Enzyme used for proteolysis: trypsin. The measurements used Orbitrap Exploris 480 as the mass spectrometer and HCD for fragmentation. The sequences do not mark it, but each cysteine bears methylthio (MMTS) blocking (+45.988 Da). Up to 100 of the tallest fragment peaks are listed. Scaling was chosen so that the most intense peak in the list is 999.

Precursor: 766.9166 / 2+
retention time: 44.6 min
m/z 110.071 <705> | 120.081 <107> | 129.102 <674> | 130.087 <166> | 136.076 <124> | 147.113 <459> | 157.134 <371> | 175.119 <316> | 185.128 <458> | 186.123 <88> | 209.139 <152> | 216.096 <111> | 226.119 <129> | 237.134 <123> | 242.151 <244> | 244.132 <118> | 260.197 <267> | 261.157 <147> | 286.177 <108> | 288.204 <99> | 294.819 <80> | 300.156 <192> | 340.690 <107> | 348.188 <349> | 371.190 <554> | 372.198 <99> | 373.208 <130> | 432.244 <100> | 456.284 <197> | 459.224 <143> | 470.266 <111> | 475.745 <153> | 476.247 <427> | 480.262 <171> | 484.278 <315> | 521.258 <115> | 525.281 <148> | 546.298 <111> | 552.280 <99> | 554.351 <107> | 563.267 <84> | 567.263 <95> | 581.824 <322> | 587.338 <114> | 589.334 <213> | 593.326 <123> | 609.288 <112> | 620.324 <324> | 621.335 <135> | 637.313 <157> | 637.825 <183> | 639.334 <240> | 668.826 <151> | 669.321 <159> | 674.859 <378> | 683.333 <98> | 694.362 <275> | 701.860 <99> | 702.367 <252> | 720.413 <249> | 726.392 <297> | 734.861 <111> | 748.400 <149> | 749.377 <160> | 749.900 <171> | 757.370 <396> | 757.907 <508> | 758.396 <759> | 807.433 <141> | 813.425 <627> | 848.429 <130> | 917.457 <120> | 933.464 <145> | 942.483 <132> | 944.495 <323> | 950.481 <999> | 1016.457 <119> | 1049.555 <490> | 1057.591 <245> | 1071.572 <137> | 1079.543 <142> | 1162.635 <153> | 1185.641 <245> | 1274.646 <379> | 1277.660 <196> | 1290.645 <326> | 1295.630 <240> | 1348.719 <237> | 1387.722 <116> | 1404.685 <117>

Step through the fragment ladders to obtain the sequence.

Converting the precursor at m/z 766.9166 (2+) to neutral mass gives 1531.819 Da.

y ladder, starting at 19.018 for water plus a proton, read from the C-terminus:
y1 147.113: +128.095 = K
y2 261.157: +114.044 = N
y3 348.188: +87.031 = S
y4 476.247: +128.059 = Q
y5 589.334: +113.087 = L/I
y6 726.392: +137.058 = H
y7 813.425: +87.033 = S
y8 950.481: +137.056 = H
y9 1049.555: +99.074 = V
y10 1162.635: +113.080 = L/I
y11 1277.660: +115.025 = D
From the final y ion to the full peptide (MH+): 255.17 = possibly R + V

From the N-terminus, the b series, with one proton (1.007) as its origin:
b2 185.128: +184.121 = possibly A + L/I
b? 371.190: +186.062 = possibly W, or A + D, or E + G
b? 484.278: +113.088 = L/I
b? 720.413: +236.135 = possibly H + V
b? 807.433: +87.020 = S
b? 944.495: +137.062 = H
b? 1057.591: +113.096 = L/I
b? 1185.641: +128.050 = Q
Step from the final b ion to the whole peptide (MH+ - H2O): 329.17 = a gap that this step does not resolve

Between the cleavages of b 185.128 and y 1277.660, by the precursor mass: 71.05 = A

Reading, N- to C-terminus: {184.121}ADLVHSHLQSNK (unresolved stretches are given as masses). Mass does not tell L from I, so L stands for either.

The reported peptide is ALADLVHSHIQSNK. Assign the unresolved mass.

184.121 Da is AL, whose residues add up to 184.121.
The whole peptide comes to 1531.811 Da, against 1531.819 measured.

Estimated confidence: 99%
Ion assignments:
- 110.071: Imm-H
- 129.102: y1-18
- 130.087: y1-17
- 147.113: y1
- 157.134: a2
- 185.128: b2
- 209.139: int. VH-28
- 237.134: int. VH
- 242.151: int. IQ
- 244.132: y2-17
- 261.157: y2
- 300.156: int. LAD
- 348.188: y3
- 371.190: b4
- 456.284: a5
- 459.224: y4-17
- 475.745: y8^2+
- 476.247: y4
- 484.278: b5
- 525.281: y9^2+
- 581.824: y10^2+
- 589.334: y5
- 593.326: b11^2+
- 639.334: y11^2+
- 674.859: y12^2+
- 720.413: b7
- 726.392: y6
- 757.907: parent-18^2+
- 758.396: parent-17^2+
- 807.433: b8
- 813.425: y7
- 933.464: y8-17
- 944.495: b9
- 950.481: y8
- 1049.555: y9
- 1057.591: b10
- 1162.635: y10
- 1185.641: b11
- 1277.660: y11
- 1348.719: y12